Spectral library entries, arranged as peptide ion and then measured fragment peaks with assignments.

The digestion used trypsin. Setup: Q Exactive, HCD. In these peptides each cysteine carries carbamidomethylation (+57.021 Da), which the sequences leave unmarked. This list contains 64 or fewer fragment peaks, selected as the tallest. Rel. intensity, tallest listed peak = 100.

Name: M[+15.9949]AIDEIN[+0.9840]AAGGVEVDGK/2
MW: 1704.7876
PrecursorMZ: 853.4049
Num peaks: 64
127.09 6
129.10 11 y1-H2O
136.08 12
138.05 5
147.11 6 y1
155.08 6 b2-CH4SO
175.12 12
191.08 20 a2
203.07 7
204.13 15 y2
219.08 47 b2
240.13 7
263.09 6
268.17 8 b3-CH4SO
304.17 9 a3
319.16 15 y3
332.16 62 b3
358.16 8 int(IDE)
381.18 6
418.23 12 y4
447.19 17 b4
463.15 9
496.20 23
512.23 6 b5-CH4SO
543.30 13
547.27 18 y5
548.23 7
558.22 6 b5-H2O
575.35 6
576.23 38 b5
585.31 9
625.32 7 b6-CH4SO
661.32 9 a6
662.35 68
668.37 5
689.32 13 b6
703.36 7 y7
730.36 5
751.88 16
760.38 28 y8
814.36 6
821.40 5 parent-CH4SO++
828.49 41
831.42 40 y9
835.41 5
843.89 6
844.39 10 parent-H2O++
845.41 7
902.46 23 y10
943.52 7
986.52 7
989.49 6
999.47 6 y11-H2O
1017.48 100 y11
1130.57 40 y12
1221.59 10
1226.64 6
1232.58 7
1257.68 9
1259.62 15 y13
1323.69 13
1356.63 5 y14-H2O
1374.64 43 y14
1487.72 9 y15
How sure: very strong, 99%